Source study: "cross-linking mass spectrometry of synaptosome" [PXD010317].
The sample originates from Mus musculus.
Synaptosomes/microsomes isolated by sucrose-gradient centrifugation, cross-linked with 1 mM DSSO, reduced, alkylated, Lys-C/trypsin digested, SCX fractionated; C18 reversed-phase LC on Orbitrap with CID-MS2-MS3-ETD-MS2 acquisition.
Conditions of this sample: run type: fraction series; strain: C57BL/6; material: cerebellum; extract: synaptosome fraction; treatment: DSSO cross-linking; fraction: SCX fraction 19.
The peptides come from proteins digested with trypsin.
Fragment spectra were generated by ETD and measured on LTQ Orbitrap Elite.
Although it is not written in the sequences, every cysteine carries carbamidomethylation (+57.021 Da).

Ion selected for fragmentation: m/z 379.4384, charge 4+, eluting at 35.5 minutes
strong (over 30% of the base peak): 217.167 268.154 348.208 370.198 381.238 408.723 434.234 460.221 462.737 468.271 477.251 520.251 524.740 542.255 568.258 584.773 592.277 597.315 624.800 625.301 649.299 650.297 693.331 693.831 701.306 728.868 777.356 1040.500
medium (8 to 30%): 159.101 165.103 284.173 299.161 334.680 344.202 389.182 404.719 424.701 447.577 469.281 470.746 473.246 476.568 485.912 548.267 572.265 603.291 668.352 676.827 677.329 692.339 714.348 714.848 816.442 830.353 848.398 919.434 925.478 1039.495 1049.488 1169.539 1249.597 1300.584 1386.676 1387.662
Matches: {"AKMEDGQAAESLHK": "firm"}
Modifications: none
Intensity explained: 74%
Bonds covered: 13 of 13
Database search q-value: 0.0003
Protein: Neurofibromin (Nf1, Q04690)
Location: 799-812
Taxon: Mus musculus
Measured neutral mass: 1513.724 Da
What each peak is:
- c2+, 217.167
- z2+, 268.154
- y2+, 284.173
- z5++, 299.161
- z6++, 334.680
- c3+, 348.208
- z7++, 370.198
- z3+, 381.238
- c7++, 389.182
- c8++, 424.701
- c9++, 460.221
- z9++, 462.737
- z4+, 468.271
- z4+H+, 469.281
- z13+++, 476.568
- c4+, 477.251
- z10++, 520.251
- c10++, 524.740
- c11++, 568.258
- z11++, 584.773
- c5+, 592.277
- z5+, 597.315
- c12++, 624.800
- c12++ isotope, 625.301
- c6+, 649.299
- z12++, 650.297
- z6+, 668.352
- c13++, 693.331
- c13++ isotope, 693.831
- z13++, 714.348
- z13++ isotope, 714.848
- c7+, 777.356
- c8+, 848.398
- c9+, 919.434
- z9+H+, 925.478
- z10+, 1039.495
- z10+H+, 1040.500
- z11+H+, 1169.539
- z12+H+, 1300.584